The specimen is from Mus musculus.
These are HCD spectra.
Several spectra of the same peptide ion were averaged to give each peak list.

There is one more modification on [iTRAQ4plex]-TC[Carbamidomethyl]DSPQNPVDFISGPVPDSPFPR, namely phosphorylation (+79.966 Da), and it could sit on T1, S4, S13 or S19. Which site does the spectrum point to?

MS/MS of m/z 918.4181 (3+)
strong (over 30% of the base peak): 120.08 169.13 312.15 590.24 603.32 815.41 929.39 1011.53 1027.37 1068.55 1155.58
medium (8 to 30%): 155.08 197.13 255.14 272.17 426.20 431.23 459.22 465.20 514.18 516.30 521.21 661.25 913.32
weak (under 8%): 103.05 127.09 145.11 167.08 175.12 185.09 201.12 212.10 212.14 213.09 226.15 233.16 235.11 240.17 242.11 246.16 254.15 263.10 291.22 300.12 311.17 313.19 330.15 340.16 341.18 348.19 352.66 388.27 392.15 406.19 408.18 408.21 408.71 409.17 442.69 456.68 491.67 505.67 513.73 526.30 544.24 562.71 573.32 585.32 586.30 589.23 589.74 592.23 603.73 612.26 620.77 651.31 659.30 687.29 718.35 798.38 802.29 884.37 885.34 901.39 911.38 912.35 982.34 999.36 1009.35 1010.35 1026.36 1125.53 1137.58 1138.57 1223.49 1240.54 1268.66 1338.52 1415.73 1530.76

[iTRAQ4plex]-TC[Carbamidomethyl]DS[Phospho]PQNPVDFISGPVPDSPFPR, modified at S4. The fragment evidence, b1 at 246.16, b2 at 406.19 and b3 at 521.21, agrees with S4 but not with T1. ion(s): b6 at 913.32, b7 at 1027.37 and y11 at 1155.58 | fits: S4 | does not fit: S13. The modification must be on S4, not on S19, to fit y5 at 603.32, y7 at 815.41 and b7 at 1027.37.

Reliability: near certain, 99%
Fragment ions:
ion	m/z
y1	175.12
y2	272.17
y4	516.30
y5	603.32
y6	718.35
y7	815.41
y7(2+)	408.21
y9	1011.53
y10	1068.55
y11	1155.58
y12	1268.66
y13	1415.73
y14	1530.76
b1	246.16
b2	406.19
b3	521.21
b6	913.32
b7	1027.37
b9	1223.49
b10	1338.52
y2-17	255.14
y5-18	585.32
y5-17	586.30
y7-17	798.38
b4-98	590.24
b5-98	687.29
b7-98	929.39
b7-18	1009.35
b7-17	1010.35
b10-98	1240.54
a6	885.34
a7	999.36
GP-28 internal	127.09
GP internal	155.08
SP-18 internal	167.08
PV-28 internal	169.13
SP internal	185.09
PV internal	197.13
IS internal	201.12
NP internal	212.10
PD internal	213.09
DF-28 internal	235.11
SGP internal	242.11
GPV internal	254.15
DF internal	263.10
PDS internal	300.12
NPV internal	311.17
PVD internal	312.15
PQN internal	340.16
SGPV internal	341.18
FIS internal	348.19
NPVD internal	426.20
PVDF internal	459.22
PDSPF internal	544.24
PQNPVD internal	651.31
imm F	120.08
whole tag	145.11
y7(2+) isotope	408.71